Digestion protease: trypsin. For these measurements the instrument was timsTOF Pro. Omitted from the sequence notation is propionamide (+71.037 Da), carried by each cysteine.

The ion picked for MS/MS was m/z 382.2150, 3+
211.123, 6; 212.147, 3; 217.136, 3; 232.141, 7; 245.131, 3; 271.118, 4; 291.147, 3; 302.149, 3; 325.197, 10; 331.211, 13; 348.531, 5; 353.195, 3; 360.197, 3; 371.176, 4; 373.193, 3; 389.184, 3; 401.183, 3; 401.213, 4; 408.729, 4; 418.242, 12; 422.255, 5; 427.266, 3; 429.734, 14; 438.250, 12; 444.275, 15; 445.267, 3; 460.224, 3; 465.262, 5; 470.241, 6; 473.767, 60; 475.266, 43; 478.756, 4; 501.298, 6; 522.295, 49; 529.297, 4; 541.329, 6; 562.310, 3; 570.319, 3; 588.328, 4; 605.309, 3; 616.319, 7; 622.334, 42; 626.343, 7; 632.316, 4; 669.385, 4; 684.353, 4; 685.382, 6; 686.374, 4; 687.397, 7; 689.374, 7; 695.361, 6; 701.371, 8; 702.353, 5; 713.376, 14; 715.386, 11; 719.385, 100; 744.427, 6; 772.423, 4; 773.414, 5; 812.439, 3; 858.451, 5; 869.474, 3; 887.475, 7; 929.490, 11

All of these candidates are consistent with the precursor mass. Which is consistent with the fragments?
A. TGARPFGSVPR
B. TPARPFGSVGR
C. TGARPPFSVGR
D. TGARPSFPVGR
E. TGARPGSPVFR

TPARPFGSVGR, choice B. Matched fragment ions of the b and y series: 1 for A, 10 for B, 4 for C, 3 for D and 1 for E.

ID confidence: 0.99
Assigned peaks:
719.385 y7
473.767 y9++
522.295 y10++
475.266 y5
622.334 y6
429.734 y8-NH3++
331.211 y3
438.250 y8++
418.242 y4
929.490 y9-NH3
325.197 internal PAR
701.371 y7-H2O
626.343 internal PARPFG
232.141 y2
348.531 y10+++
702.353 y7-NH3
422.255 internal PARP
401.213 y4-NH3
389.184 internal PFGS
360.197 y7++
605.309 y6-NH3
245.131 internal PF
302.149 internal PFG
217.136 internal PF-CO